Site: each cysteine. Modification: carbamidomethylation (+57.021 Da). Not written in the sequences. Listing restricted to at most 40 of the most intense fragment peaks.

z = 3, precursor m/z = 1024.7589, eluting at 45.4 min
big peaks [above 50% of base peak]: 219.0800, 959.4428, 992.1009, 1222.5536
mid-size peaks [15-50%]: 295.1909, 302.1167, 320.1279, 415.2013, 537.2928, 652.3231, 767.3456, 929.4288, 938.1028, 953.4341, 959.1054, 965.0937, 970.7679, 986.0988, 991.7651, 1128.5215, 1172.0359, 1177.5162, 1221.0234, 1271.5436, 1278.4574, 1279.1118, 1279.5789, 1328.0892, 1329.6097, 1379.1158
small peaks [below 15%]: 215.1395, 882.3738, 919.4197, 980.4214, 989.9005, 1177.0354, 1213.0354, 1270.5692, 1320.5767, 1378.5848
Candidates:
  M(ox)ATLTSGGEK(+4)PNK(+4)DLES(ph)CS(ph)DDDNQGSK(+4): 85%
Elemental formula: C113H176[2H]12N34O57P2S2
Calculated monoisotopic mass: 3071.2527 Da
Bond coverage: 7 of 26
Taxon: Homo sapiens
Stretches of unproven order: M1-A2, L4-S19, N23-Q24, G25-K27
Peak identities: 215.1395: TL internal | 219.0800: b2 | 295.1909: y3 | 302.1167: b3-H2O | 320.1279: b3 | 415.2013: b4-H2O | 537.2928: y5 | 652.3231: y6 | 767.3456: y7 | 882.3738: y8 | 989.9005: y17-H3PO4 2+ | 992.1009: p-H3PO4 3+ | 1221.0234: y22-H3PO4 2+ | 1271.5436: y23-H3PO4 2+ | 1328.0892: y24-H3PO4 2+

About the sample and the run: Sample: Homo sapiens. Sample details: strain: Jurkat (CD22BBz CAR clone) co-incubated with NALM6; material: cells; time: 15 min co-incubation; extract: phosphopeptides (TiO2 and Fe-NTA enrichment); fraction: high pH fraction 5. The sample was digested using trypsin. For these measurements the instrument was Q Exactive HF-X and fragmentation was done by HCD.